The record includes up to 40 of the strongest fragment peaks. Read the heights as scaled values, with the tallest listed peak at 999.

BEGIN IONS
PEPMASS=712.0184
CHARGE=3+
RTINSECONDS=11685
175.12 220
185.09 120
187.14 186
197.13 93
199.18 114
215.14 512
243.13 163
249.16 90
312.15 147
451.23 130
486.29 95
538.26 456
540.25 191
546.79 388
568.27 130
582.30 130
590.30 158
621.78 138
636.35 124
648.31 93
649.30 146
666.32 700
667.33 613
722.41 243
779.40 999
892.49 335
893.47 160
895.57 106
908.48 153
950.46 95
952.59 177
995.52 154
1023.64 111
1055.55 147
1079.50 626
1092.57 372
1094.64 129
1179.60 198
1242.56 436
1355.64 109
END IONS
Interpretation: TITHDVPEGEYILQSFER (prob. 0.99)
Formula: C95H144N24O32; Precursor mass error: -2.1 ppm; Intensity explained: 66%; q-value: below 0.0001; Neutral mass: 2133.033 Da
Peak identities:
175.12: y1
187.14: a2
197.13: b2-H2O
215.14: b2
312.15: int(DVP)
451.23: y3
538.26: y4
540.25: b10²⁺
568.27: b5
621.78: b11²⁺
648.31: y5-H2O
666.32: y5
667.33: b6
779.40: y6
892.49: y7
950.46: b9
1055.55: y8
1079.50: b10
1242.56: b11
1355.64: b12

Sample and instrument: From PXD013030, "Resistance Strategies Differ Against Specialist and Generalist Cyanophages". The sample: organism: Synechococcus; treatment: cyanophage infection. Enzyme used for proteolysis: trypsin. Which instrument and fragmentation? Q Exactive and HCD.